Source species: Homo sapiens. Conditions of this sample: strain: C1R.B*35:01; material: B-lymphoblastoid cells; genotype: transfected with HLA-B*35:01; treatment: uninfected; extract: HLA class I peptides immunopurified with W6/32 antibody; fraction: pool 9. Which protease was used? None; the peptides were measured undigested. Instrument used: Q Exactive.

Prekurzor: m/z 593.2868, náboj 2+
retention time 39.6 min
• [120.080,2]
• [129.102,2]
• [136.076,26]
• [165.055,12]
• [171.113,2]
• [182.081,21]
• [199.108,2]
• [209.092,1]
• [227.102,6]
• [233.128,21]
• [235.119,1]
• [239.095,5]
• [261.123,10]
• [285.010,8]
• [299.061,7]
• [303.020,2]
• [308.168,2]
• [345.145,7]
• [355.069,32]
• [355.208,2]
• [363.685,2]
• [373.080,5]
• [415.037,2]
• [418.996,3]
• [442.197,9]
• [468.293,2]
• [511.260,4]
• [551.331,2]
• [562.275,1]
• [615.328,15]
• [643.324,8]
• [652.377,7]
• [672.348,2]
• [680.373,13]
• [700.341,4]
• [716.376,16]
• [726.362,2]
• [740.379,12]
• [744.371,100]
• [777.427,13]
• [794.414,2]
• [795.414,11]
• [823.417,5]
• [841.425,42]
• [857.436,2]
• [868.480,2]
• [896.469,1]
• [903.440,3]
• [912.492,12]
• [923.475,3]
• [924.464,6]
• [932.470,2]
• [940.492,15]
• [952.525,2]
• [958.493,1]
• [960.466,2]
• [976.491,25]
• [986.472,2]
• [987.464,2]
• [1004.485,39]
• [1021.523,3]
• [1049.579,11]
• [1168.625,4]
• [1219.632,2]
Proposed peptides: {"TPRLM[Oxidation]EPYY": 0.99}
Modified residues: oxidation on M5
Molecular formula: C54H80N12O16S
Theoretical neutral mass: 1184.5536 Da
Share of listed intensity explained: 72%
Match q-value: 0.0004
Measured neutral mass: 1184.559 Da
Ions assigned: y1 (182.08), y2 (345.15), y3 (442.20), y7 (987.46), b2 (199.11), b3 (355.21), b4 (468.29), b5 (615.33), b5^2+ (308.17), b6 (744.37), b7 (841.43), b8 (1004.49), b5-CH4SO (551.33), b6-CH4SO (680.37), b6-H2O (726.36), b6-H2O^2+ (363.69), b7-CH4SO (777.43), b7-H2O (823.42), b8-CH4SO (940.49), b8-H2O (986.47), a2 (171.11), a6 (716.38), a8 (976.49), internal-EP-H2O (209.09), internal-EP (227.10), internal-PY-CO (233.13), internal-PY (261.12), internal-PRLM[Oxidation]E (643.32), internal-PRLM[Oxidation]EP (740.38), immonium Y (136.08)